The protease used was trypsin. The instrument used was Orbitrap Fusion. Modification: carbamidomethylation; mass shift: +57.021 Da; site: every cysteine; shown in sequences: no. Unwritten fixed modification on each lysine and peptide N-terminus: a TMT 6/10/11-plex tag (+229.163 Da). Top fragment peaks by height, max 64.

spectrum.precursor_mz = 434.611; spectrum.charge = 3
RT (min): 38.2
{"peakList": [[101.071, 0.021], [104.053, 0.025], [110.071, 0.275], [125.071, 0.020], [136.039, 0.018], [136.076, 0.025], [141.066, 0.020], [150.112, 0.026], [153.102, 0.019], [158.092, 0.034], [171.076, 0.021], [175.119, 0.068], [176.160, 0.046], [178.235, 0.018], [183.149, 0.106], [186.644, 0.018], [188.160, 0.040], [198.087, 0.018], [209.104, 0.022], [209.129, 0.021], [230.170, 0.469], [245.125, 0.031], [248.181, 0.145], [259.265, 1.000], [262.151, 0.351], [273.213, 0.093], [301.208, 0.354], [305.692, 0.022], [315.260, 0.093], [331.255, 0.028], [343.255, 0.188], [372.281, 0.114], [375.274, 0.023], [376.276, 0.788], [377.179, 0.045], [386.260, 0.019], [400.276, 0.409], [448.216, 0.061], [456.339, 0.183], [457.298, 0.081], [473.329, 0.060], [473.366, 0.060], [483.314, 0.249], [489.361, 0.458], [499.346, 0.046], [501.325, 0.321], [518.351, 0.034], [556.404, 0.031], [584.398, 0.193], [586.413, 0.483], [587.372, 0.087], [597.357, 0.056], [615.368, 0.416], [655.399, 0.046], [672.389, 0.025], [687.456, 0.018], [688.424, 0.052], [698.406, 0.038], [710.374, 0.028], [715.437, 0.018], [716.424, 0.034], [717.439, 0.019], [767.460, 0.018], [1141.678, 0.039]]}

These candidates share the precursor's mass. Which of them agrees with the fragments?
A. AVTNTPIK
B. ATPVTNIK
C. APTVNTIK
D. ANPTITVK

Option A. Matches (b and y ions) = 8 for A, 3 for B, 3 for C and 2 for D.

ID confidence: 99%
Assigned peaks:
- y1, 376.28
- y2, 489.36
- y3, 586.41
- y4, 687.46
- b1, 301.21
- b2, 400.28
- b3, 501.33
- b4, 615.37
- b3-H2O, 483.31
- b4-H2O, 597.36
- b5-H2O, 698.41
- a1, 273.21
- a2, 372.28
- a3, 473.33
- a4, 587.37
- intact tag, 230.17